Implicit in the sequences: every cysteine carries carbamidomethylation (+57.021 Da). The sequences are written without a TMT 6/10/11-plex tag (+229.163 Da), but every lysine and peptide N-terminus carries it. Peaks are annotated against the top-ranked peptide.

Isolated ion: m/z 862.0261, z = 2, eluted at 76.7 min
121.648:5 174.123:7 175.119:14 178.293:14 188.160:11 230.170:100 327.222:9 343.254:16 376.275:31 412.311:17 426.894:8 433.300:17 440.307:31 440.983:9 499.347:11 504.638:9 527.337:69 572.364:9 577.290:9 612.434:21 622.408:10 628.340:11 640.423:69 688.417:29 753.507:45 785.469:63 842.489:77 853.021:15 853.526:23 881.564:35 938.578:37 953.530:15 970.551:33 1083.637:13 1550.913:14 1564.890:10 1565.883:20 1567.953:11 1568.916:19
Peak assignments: {"376.28": "y1", "433.30": "y2", "688.42": "y5", "785.47": "y6", "842.49": "y7", "970.55": "y8", "1083.64": "y9", "327.22": "b1", "440.31": "b2", "527.34": "b3", "640.42": "b4", "753.51": "b5", "881.56": "b6", "938.58": "b7", "953.53": "y8-NH3", "622.41": "b4-H2O", "412.31": "a2", "499.35": "a3", "853.02": "p-H2O^2", "230.17": "tag ion", "853.53": "p-H2O^2 M+1"}
Best candidate: PLSLIQGPPGTGK (0.99)
Formula: C73[13C]8H137N17[15N]2O21
Mass error: -4.0 ppm
Bonds covered: 10 of 12
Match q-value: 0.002
Order not fixed by the main ion series: P9-T11

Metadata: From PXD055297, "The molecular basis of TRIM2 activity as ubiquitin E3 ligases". The study's record names Homo sapiens and Mus musculus. Recorded for this sample: method: TMT isobaric labelling, high pH reversed-phase fractionation, nanoLC-MS/MS DDA; fraction: fraction 7. Digested with trypsin. The peptide ions were fragmented by HCD.